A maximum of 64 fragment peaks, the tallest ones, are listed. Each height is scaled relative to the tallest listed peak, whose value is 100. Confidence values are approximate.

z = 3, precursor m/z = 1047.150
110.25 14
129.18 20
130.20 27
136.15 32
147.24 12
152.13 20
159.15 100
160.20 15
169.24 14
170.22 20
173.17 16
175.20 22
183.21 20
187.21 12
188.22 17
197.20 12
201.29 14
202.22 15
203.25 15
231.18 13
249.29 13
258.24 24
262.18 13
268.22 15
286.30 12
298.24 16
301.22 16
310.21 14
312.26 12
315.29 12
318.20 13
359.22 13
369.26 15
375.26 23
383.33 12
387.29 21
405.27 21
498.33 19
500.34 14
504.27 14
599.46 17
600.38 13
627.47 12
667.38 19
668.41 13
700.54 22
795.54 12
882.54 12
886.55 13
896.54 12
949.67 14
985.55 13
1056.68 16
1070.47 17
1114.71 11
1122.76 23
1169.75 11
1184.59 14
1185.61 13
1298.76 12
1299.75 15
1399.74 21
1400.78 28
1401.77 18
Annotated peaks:
147.24 → y1
375.26 → y4
188.22 → y4^2
504.27 → y5
667.38 → y6
795.54 → y7
896.54 → y8
1070.47 → y10
1184.59 → y11
231.18 → b2
405.27 → b4
886.55 → b9
985.55 → b10
1056.68 → b11
1169.75 → b12
1399.74 → b14
700.54 → b14^2
1122.76 → b22^2
129.18 → y1-H2O
130.20 → y1-NH3
387.29 → b4-H2O
500.34 → b5-H2O
301.22 → y3-NH3 or b3-NH3
318.20 → y3 or b3
110.25 → imm H
136.15 → imm Y
159.15 → imm W
Rank 1: [+26.0157]-FGSSISGSHVAIDDIEGAWNSSTQYEGGNK, high, 85%; other, very low, 15%
Modified residues: an acetaldehyde adduct on the N-terminus | Theoretical neutral mass: 3138.4167 Da | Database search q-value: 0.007 | Protein match: Glutamine synthetase (glnA, P0A9C7) | Location: 141-170 | Taxon: Escherichia coli | Observed mass: 3138.428 Da | Order not fixed by the main ion series: F1-G2, I5-H9, I15-W19, G27-N29

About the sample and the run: Sample organism: Escherichia coli. Overnight Mueller-Hinton II broth cultures pelleted; lysis in deoxycholate buffer with heat and sonication, reduction, alkylation, acetone precipitation, trypsin digestion; nano-LC C18 90-min gradient, Orbitrap Fusion Lumos DDA, HCD with ion trap MS/MS. Proteolytic enzyme: trypsin. Spectra from Orbitrap Fusion Lumos, fragmentation method HCD. The fragment scans are low resolution (about ±0.5 m/z).